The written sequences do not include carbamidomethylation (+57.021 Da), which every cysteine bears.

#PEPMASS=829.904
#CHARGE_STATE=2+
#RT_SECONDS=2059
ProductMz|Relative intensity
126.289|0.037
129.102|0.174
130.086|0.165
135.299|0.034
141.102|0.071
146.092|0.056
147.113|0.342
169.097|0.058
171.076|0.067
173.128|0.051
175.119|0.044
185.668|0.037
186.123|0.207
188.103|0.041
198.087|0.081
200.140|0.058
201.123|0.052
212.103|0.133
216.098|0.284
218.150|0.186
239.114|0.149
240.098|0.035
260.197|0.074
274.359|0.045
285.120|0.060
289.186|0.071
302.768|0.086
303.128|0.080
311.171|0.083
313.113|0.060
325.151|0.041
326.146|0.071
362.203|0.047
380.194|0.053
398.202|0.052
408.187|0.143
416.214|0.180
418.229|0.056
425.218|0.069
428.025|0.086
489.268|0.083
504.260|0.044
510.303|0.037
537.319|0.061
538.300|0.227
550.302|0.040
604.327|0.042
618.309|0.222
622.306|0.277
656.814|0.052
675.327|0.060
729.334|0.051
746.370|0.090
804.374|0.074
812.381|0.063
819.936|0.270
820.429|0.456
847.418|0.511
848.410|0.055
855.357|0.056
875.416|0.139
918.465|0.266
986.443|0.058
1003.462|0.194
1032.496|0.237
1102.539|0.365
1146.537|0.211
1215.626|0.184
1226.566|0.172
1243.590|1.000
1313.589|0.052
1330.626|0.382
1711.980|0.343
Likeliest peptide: LSQSPNNATQNDEIK (very high, 99%)
Modifications: none | Formula: C67H111N21O28 | Calculated monoisotopic mass: 1657.7907 Da | Matched intensity: 51% | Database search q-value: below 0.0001 | Residues whose order the peaks leave open: L1-S2, N7-A8, N11-E13
Identified fragments: y1-H2O = 129.102 | y1-NH3 = 130.086 | y1 = 147.113 | a2 = 173.128 | internal SQ-CO = 188.103 | internal SQ-H2O = 198.087 | b2 = 201.123 | internal PN = 212.103 | internal SQ = 216.098 | y2 = 260.197 | internal SQS-H2O = 285.120 | internal SQS = 303.128 | b3-H2O = 311.171 | internal PNN = 326.146 | b4-H2O = 398.202 | b4 = 416.214 | y5 = 618.309 | y11++ = 622.306 | y12-H2O++ = 656.814 | y6-NH3 = 729.334 | y6 = 746.370 | y7 = 847.418 | y9 = 1032.496 | y10 = 1146.537 | y11-NH3 = 1226.566 | y11 = 1243.590 | y12-NH3 = 1313.589 | y12 = 1330.626

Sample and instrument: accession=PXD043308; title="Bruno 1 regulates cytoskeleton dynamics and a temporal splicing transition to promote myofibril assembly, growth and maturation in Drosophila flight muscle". Source organism: Drosophila melanogaster. The study examines how the CELF family RNA-binding protein Bruno 1 (Bru1) controls myofibril assembly, growth and maturation and a developmental splicing transition in Drosophila indirect flight muscle. Whole-proteome label-free mass spectrometry compared control (w1118) and bru1 mutant (bru1M2) flight muscle at 72 h after puparium formation and in 1-day adults, with 4 biological replicates per genotype, alongside mRNA-Seq. Recorded for this sample: material: flight muscle. Protein cleavage by trypsin. Acquisition details: instrument Q Exactive HF, fragmentation HCD.